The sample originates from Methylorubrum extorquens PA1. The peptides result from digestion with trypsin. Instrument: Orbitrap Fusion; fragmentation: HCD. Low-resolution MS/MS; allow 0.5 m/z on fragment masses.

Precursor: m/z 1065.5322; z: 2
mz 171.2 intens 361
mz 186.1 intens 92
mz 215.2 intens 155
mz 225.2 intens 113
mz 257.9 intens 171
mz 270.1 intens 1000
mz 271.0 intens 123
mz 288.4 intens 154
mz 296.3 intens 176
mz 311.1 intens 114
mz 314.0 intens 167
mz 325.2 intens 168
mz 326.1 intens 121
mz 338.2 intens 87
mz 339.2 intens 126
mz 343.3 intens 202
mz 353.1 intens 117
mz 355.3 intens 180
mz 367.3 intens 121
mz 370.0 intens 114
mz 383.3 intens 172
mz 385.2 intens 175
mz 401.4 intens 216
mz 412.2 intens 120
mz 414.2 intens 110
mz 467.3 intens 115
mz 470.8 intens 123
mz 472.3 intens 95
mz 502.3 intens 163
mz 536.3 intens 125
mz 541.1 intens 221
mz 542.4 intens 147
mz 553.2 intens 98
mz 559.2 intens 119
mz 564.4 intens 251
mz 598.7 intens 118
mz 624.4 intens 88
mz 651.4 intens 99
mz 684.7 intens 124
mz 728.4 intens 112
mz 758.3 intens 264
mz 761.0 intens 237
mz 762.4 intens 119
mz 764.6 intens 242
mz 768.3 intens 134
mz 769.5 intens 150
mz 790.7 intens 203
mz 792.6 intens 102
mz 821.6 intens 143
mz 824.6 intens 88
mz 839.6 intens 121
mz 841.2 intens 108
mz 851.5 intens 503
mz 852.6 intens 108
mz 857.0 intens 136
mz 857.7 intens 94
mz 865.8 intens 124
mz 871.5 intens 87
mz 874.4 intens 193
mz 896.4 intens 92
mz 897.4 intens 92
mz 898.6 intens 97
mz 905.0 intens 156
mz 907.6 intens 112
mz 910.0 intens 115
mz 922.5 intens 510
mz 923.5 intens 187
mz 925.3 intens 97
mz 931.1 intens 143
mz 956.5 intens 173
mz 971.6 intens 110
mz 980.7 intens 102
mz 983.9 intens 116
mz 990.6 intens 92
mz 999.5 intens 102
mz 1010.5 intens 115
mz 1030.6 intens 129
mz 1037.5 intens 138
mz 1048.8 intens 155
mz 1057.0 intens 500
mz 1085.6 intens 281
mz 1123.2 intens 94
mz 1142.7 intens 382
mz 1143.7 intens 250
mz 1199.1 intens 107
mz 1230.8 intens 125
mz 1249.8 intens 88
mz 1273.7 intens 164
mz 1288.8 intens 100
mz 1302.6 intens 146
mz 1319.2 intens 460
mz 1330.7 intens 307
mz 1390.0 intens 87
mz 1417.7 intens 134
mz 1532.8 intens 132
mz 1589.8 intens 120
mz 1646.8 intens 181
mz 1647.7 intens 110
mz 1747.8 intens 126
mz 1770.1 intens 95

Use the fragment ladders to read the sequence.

Precursor record: m/z 1065.5322 | charge 2+ | neutral mass 2129.050 Da.

y ladder (C-terminus first), start = water + proton (19.018):
y2 288.4: +269.4 = a gap that fits L/I + R (order open)
y3 401.4: +113.0 = L/I
y4 564.4: +163.0 = Y
y6 764.6: +200.2 = a gap that fits A + E, or L/I + S, or T + V (order open)
y7 851.5: +86.9 = S
y8 922.5: +71.0 = A
y9 1085.6: +163.1 = Y
y10 1142.7: +57.1 = G
y11 1273.7: +131.0 = M
y12 1330.7: +57.0 = G
y13 1417.7: +87.0 = S
y14 1532.8: +115.1 = D
y15 1589.8: +57.0 = G
y16 1646.8: +57.0 = G
y17 1747.8: +101.0 = T
Taking the last y ion from MH+ leaves 382.3 = residues left unassigned

b series read N-terminus first; origin at a proton (1.007):
b2 171.2: +170.2 = a gap that fits A + V, or G + L/I (order open)
b3 270.1: +98.9 = V
b4 383.3: +113.2 = L/I
b? 857.7: +474.4 = residues left unassigned

These steps get as far as <gap 170.2>VLTGGDSGMGYAS<gap 200.2>YL<gap 269.4>, leaving the gaps open. Any L could be I.

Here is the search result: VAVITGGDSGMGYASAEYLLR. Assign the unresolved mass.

170.2 = VA (calculated 170.106)
200.2 = AE (calculated 200.080)
269.4 = LR (calculated 269.185)
Whole peptide: calculated 2129.046 Da, measured 2129.050.

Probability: 0.99
Ion assignments:
m/z 171.2: b2
m/z 270.1: b3
m/z 288.4: y2
m/z 355.3: a4
m/z 383.3: b4
m/z 401.4: y3
m/z 564.4: y4
m/z 764.6: y6
m/z 839.6: b10-H2O
m/z 851.5: y7
m/z 852.6: y7+i
m/z 857.7: b10
m/z 874.4: y17^2
m/z 922.5: y8
m/z 923.5: y8+i
m/z 931.1: y18^2
m/z 980.7: y19^2
m/z 1057.0: parent-H2O^2
m/z 1085.6: y9
m/z 1142.7: y10
m/z 1143.7: y10+i
m/z 1273.7: y11
m/z 1330.7: y12
m/z 1417.7: y13
m/z 1532.8: y14
m/z 1589.8: y15
m/z 1646.8: y16
m/z 1647.7: y16+i
m/z 1747.8: y17